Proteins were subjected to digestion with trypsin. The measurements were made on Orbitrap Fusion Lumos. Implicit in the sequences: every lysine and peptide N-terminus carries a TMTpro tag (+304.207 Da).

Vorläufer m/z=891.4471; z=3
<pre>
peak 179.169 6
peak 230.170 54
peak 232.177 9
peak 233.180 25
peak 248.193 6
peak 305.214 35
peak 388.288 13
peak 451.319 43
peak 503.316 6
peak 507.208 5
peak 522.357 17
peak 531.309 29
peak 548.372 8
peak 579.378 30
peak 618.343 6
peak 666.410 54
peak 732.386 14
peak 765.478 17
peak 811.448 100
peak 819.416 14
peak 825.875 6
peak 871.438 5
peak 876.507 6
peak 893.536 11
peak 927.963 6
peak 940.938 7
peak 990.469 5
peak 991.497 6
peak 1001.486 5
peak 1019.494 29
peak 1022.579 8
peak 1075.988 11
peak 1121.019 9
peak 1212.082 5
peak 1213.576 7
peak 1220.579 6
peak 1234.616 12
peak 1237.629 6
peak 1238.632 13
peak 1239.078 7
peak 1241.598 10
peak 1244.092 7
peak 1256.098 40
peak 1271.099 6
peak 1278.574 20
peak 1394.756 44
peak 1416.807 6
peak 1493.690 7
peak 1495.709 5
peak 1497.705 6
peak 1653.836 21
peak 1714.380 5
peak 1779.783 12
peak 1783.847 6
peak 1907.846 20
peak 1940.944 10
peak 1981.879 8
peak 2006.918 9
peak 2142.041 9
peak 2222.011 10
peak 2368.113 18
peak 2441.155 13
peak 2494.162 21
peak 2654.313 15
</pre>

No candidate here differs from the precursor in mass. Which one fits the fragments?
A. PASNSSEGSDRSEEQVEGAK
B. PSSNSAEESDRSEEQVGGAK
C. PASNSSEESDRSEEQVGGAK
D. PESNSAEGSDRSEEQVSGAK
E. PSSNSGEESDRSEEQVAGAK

D, that is, PESNSAEGSDRSEEQVSGAK. The b and y ions that match come to 5 for A, 5 for B, 5 for C, 22 for D and 5 for E.

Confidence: near certain
Assignments: 305.214 = cleaved tag, 451.319 = y1, 503.316 = a2, 522.357 = y2, 531.309 = b2, 579.378 = y3, 618.343 = b3, 666.410 = y4, 732.386 = b4, 765.478 = y5, 819.416 = b5, 825.875 = b13^2, 876.507 = y6-NH3, 893.536 = y6, 991.497 = a7, 1001.486 = b7-H2O, 1019.494 = b7, 1022.579 = y7, 1075.988 = b18^2, 1278.574 = b10, 1394.756 = y10, 1653.836 = y13, 1779.783 = b14, 1907.846 = b15, 1940.944 = y16, 2006.918 = b16, 2222.011 = b19